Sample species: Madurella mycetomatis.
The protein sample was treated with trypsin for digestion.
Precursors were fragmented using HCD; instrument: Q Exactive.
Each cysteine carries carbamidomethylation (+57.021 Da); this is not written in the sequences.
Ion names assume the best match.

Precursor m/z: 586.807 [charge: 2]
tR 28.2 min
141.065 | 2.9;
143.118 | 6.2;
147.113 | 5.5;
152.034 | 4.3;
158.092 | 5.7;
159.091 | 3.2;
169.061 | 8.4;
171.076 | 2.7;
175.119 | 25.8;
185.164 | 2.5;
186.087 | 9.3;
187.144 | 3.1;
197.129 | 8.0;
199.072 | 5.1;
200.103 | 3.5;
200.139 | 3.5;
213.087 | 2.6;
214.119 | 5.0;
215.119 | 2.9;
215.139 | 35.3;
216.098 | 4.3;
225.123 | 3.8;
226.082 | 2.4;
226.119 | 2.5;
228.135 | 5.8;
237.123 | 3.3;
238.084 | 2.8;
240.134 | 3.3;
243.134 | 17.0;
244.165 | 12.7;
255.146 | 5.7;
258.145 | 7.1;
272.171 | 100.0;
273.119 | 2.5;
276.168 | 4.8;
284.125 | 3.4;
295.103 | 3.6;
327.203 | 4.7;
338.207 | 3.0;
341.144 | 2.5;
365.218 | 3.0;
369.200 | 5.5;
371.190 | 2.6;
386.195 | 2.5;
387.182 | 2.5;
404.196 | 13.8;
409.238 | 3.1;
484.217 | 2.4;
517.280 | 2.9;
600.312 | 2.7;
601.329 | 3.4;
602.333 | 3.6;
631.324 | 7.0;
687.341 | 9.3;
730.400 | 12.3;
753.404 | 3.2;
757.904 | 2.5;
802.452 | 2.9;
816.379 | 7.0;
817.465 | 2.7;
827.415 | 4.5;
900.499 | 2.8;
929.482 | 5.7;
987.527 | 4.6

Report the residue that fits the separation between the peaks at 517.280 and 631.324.
Delta = 114.044; match: asparagine (N) (residue mass 114.043).

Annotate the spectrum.
y1 +K (147.113), y2 +P (244.165), y3 +C (404.196), y4 +I (517.280), y5 +N (631.324), y8 +GIV (900.499), y9 +S (987.527), b2 +GQ (186.087), b3 +S (273.119), b2-NH3 (169.061), a2 (158.092)

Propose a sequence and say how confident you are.
GQSGIVNICPK
Confidence in the match: 0.99

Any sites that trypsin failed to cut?
Zero.

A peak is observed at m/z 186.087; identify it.
m/z 186.087 = b2; the first 2 residues (GQ), charge 1+.